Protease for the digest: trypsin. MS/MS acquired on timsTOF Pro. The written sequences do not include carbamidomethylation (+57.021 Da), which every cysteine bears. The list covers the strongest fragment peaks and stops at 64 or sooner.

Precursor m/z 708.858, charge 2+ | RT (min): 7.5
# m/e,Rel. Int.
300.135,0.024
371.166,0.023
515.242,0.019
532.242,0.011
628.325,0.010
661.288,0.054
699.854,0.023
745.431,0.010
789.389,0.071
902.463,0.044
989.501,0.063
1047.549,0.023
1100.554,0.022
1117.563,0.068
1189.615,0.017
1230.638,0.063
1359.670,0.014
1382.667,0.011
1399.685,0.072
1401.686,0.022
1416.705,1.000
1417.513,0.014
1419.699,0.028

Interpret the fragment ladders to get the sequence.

The 2+ precursor at m/z 708.858 corresponds to a neutral mass of 1415.701 Da.

y fragments, read from the C-terminus, starting with one water and one proton (19.018):
y 532.242: +513.224 = a stretch that the mass alone does not identify
y 661.288: +129.046 = E
y 789.389: +128.101 = K
y 902.463: +113.074 = L/I
y 989.501: +87.038 = S
y 1117.563: +128.062 = Q
y 1230.638: +113.075 = L/I
y 1359.670: +129.032 = E
Remaining mass between the last y ion and MH+: 57.04 = G

b-ion series, N-terminus onward, starting at 1.007 (a proton):
b 515.242: +514.235 = a stretch that the mass alone does not identify
b 628.325: +113.083 = L/I

Partial sequence: GELQSLKE[513.224 Da]. Read L as L or I.

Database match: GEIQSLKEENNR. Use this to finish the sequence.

The gap of 513.224 is ENNR, calculated 513.230.
Calculated mass 1415.700 Da; observed 1415.701 Da.

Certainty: 0.99
Explained peaks: 532.24 = y4, 661.29 = y5, 789.39 = y6, 902.46 = y7, 989.50 = y8, 1117.56 = y9, 1230.64 = y10, 1359.67 = y11, 515.24 = b5, 628.33 = b6, 699.85 = precursor-H2O^2, 1416.71 = precursor